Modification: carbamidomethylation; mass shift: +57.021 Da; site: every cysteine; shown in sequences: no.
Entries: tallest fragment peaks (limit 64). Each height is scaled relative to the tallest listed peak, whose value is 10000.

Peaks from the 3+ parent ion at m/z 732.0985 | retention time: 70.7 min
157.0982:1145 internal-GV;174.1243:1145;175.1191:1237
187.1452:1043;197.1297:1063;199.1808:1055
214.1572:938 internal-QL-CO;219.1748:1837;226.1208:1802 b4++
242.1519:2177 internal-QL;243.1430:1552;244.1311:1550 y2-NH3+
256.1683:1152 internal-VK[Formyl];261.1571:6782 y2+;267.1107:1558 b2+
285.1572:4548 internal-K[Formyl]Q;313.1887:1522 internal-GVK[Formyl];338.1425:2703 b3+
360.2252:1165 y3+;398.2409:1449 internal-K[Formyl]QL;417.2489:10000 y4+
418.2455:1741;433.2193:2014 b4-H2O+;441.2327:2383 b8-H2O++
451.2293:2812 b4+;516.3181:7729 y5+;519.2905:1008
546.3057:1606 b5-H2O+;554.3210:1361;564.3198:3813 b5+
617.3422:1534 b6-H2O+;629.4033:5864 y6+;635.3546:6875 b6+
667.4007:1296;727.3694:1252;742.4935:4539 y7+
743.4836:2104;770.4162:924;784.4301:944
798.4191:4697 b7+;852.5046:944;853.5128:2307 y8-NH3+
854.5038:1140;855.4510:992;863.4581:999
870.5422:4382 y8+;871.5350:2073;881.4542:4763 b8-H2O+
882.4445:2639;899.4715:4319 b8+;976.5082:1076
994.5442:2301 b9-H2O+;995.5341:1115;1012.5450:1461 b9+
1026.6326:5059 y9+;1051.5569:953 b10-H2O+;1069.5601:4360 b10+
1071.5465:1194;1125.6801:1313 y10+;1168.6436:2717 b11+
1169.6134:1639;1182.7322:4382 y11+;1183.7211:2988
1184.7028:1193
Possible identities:
1. EHALLAYTLGVK[Formyl]QLIVGVNK 90%
Formula: C101H168N26O28; Calculated mass: 2193.2521 Da; Error: +9.8 ppm; Explained intensity: 76%; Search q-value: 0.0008

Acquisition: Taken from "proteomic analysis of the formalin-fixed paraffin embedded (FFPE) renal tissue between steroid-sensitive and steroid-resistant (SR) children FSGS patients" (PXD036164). Species: Homo sapiens. Protein cleavage by trypsin. Measured on Q Exactive HF (HCD).